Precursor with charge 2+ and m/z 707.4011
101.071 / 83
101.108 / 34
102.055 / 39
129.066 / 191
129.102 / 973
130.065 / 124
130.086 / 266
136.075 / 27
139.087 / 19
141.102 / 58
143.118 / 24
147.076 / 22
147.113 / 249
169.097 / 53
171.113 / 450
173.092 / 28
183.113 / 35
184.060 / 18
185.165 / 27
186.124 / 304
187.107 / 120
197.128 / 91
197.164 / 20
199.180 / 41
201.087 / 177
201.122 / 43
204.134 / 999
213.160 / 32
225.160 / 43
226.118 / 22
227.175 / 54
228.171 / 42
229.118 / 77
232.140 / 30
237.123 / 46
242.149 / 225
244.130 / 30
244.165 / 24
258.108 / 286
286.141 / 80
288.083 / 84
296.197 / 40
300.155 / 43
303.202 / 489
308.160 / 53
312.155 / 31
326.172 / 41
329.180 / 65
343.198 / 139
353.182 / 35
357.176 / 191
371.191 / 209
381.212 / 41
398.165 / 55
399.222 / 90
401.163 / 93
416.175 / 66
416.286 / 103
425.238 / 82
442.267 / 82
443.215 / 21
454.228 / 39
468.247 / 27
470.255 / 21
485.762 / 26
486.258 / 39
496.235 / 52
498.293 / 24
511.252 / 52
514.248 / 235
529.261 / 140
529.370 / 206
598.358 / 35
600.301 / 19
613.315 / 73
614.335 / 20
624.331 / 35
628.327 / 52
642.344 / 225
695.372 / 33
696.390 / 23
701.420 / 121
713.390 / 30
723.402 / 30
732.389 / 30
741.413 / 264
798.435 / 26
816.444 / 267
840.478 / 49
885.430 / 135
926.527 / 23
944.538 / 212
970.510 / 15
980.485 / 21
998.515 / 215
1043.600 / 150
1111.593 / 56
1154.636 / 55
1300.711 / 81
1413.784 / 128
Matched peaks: y1 +K at 147.113; y2 +G at 204.134; y3 +V at 303.202; y4 +L at 416.286; y5 +L at 529.370; y7 +GD at 701.420; y8 +D at 816.444; y9 +K at 944.538; y10 +V at 1043.600; y13 +GAE at 1300.711; b2 +IG at 171.113; b3 +A at 242.149; b4 +E at 371.191; b5 +V at 470.255; b6 +K at 598.358; b9 +DGD at 885.430; b9²⁺ at 443.215; b10 +L at 998.515; b11 +L at 1111.593; y1-H2O at 129.102; y1-NH3 at 130.086; y2-H2O at 186.124; y2-NH3 at 187.107; y8-H2O at 798.435; y9-H2O at 926.527; y11-H2O at 1154.636; y13-NH3²⁺ at 642.344; b4-H2O at 353.182; b7-H2O at 695.372; a2 at 143.118; a4 at 343.198; a5 at 442.267; precursor at 1413.784; internal-GA-CO at 101.071; internal-GA at 129.066; internal-AE-CO at 173.092; internal-LV-CO at 185.165; internal-LL-CO at 199.180; internal-AE at 201.087; internal-EV-CO at 201.122; internal-LV at 213.160; internal-LL at 227.175; internal-VK at 228.171; internal-EV at 229.118; internal-KD at 244.130; internal-GAE at 258.108; internal-GDL at 286.141; internal-DGD at 288.083; internal-AEV at 300.155; internal-GAEV at 357.176; internal-GDLL at 399.222; internal-DGDL at 401.163; internal-KDGD at 416.175; imm(K) at 101.108; imm(E) at 102.055
Candidate sequences:
#1 IGAEVKDGDLLVGK | almost certain
Modified residues: none; Molecular formula: C62H108N16O21; Monoisotopic mass: 1412.7875 Da; Matched intensity: 78%; Bonds covered: 12 of 13; From protein: DNA-directed RNA polymerase subunit beta (rpoB, A0A0B6AKT8); Precursor neutral mass: 1412.788 Da; Stretches of unproven order: G8-D9

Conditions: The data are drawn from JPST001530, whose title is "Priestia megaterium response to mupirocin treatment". The sample is from Priestia megaterium NBRC 15308 = ATCC 14581. Conditions of this sample: strain: NBRC 15308 (ATCC 14581). Proteolytic enzyme: trypsin. Instrument = Q Exactive.